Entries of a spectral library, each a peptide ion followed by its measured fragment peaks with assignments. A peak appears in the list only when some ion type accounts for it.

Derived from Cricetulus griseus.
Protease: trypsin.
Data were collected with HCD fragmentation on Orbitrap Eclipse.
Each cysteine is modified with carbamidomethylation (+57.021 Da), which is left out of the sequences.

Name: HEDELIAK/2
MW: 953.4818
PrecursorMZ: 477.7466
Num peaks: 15
101.107 6 imm(K)
102.055 18 imm(E)
110.071 52 imm(H)
129.102 100 y1-H2O
130.086 22 y1-NH3
147.113 35 y1
200.140 6 y2-H2O
201.123 31 y2-NH3
218.149 22 y2
267.108 8 b2
511.178 10 b4
624.263 26 b5
688.378 5 y6
737.344 9 b6
817.420 10 y7
Estimated confidence: 99%

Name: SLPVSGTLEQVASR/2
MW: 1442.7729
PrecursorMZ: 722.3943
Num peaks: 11
173.128 27 a2
175.119 26 y1
560.315 30 y5
613.331 21 y12-H2O++
622.336 100 y12++
802.441 14 y7
903.483 18 y8
960.505 30 y9
1047.541 97 y10
1146.617 17 y11
1243.655 25 y12
Estimated confidence: 99%

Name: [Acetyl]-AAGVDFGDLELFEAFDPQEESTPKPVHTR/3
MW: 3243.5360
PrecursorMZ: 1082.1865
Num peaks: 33
242.113 100 b3
272.124 15 internal-GVD
313.187 12 a4
320.126 6 internal-DFG
341.182 34 b4
343.160 42 internal-AGVD
413.224 6 y3
456.207 22 b5
603.277 7 b6
609.342 25 y5
744.384 7 y13-H2O++
753.388 52 y13++
810.902 10 y14++
811.404 18 y14++ iso1
834.493 22 y7
884.436 13 y15++
884.944 15 y15++ iso1
888.412 8 b9
919.954 17 y16++
920.459 27 y16++ iso1
975.960 7 y17-NH3++
984.470 19 y17++
984.972 33 y17++ iso1
1017.462 8 b10
1058.016 20 y18++
1114.555 12 y19++
1179.073 8 y20++
1321.645 15 y23++
1395.182 15 y24++
1395.675 33 y24++ iso1
1452.706 14 y25++
1505.764 47 y13
1506.765 60 y13 iso1
Estimated confidence: 99%